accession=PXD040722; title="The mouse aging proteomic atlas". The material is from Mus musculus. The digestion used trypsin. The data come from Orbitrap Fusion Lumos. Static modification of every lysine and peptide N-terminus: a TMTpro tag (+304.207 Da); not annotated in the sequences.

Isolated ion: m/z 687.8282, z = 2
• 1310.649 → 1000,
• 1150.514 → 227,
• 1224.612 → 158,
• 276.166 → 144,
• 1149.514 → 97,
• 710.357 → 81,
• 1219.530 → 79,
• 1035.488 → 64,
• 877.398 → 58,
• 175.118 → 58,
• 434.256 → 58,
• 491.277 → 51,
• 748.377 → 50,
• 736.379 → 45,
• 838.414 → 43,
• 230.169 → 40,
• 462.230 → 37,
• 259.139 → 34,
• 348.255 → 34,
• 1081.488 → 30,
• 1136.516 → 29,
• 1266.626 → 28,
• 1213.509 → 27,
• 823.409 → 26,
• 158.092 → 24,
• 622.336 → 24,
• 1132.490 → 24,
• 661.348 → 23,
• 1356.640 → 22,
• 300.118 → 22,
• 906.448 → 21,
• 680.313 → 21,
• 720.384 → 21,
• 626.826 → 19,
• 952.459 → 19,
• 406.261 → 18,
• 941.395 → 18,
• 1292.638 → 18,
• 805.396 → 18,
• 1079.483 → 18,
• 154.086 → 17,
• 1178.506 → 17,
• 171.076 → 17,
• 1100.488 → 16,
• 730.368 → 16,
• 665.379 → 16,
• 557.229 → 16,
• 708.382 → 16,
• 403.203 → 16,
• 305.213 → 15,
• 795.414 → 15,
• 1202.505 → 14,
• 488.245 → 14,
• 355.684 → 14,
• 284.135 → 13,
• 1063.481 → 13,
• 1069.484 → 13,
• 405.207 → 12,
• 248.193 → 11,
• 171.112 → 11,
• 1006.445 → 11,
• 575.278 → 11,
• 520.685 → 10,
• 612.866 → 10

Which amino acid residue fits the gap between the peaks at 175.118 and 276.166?
Gap of 101.048 observed, consistent with residue mass 101.048 for threonine (T).

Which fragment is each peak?
276.166 y2, 1035.488 b7-64, 877.398 y8-64, 175.118 y1, 434.256 b1, 736.379 b4, 259.139 y2-17, 823.409 b5, 158.092 y1-17, 622.336 b3, 906.448 b6-64, 406.261 a1, 941.395 y8, 805.396 b5-18, 708.382 a4, 305.213 whole tag, 795.414 a5, 488.245 y4-64, 405.207 y3, 575.278 y5-64

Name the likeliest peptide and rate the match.
ESTNSM[Oxidation]ETR [0.99]

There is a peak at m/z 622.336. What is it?
m/z 622.336 represents b3, namely the first 3 residues (EST), charge 1+.

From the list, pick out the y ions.
y1, y2, y3 and y8.

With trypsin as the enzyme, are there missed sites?
None were missed.

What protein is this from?
Prefoldin subunit 3 (Vbp1, P61759), residues 95 to 103.